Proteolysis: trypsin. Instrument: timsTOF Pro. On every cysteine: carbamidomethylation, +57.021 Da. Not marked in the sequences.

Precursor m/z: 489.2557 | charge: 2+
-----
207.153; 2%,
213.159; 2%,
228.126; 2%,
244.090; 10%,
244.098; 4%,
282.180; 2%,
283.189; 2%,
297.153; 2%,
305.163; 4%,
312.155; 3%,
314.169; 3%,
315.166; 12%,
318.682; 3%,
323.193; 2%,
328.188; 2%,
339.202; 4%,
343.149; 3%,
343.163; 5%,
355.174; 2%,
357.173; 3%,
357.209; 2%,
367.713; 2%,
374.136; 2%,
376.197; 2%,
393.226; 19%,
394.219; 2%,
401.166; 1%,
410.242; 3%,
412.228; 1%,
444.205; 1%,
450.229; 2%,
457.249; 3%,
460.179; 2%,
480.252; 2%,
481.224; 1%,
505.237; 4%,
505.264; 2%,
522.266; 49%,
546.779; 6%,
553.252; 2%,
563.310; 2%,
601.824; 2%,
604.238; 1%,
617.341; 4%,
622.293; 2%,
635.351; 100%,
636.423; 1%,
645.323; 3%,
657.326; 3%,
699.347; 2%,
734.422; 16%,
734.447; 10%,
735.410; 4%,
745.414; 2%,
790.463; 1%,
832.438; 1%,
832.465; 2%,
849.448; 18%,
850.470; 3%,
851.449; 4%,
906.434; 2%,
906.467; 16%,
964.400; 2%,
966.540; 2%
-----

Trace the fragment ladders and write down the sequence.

The precursor m/z of 489.2557 at charge 2+ translates to a neutral mass of 976.497 Da.

Start at 19.018 (water plus a proton) and follow the y series from the C-terminus:
y(n) 393.226: +374.208 = a gap (residues unknown)
y(n) 522.266: +129.040 = E
y(n) 635.351: +113.085 = L/I
y(n) 734.422: +99.071 = V
y(n) 849.448: +115.026 = D
y(n) 906.467: +57.019 = G
Spacing between the final y ion and MH+: 71.04 = A

b series from the N-terminal end, starting value H+ (1.007):
b(n) 244.090: +243.083 = possibly D + Q, or E + N, or G + W
b(n) 343.163: +99.073 = V

That gives AGDVLE<gap 374.208>; these steps do not settle the rest. Any L could be I.

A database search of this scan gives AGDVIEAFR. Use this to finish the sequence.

374.208 = AFR (calculated 374.207)
Calculated mass 976.498 Da; observed 976.497 Da.

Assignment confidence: high
Fragment assignments: y5+ 635.351; y4+ 522.266; y3+ 393.226; y7+ 849.448; y6+ 734.422; y8+ 906.467; a4+ 315.166; b3+ 244.090; b4+ 343.163; y4-NH3+ 505.237; y5-H2O+ 617.341; y2-NH3+ 305.163; int IEA 314.169; y3-NH3+ 376.197; int VI 213.159; y6++ 367.713; prec-H2O++ 480.252; int DVI 328.188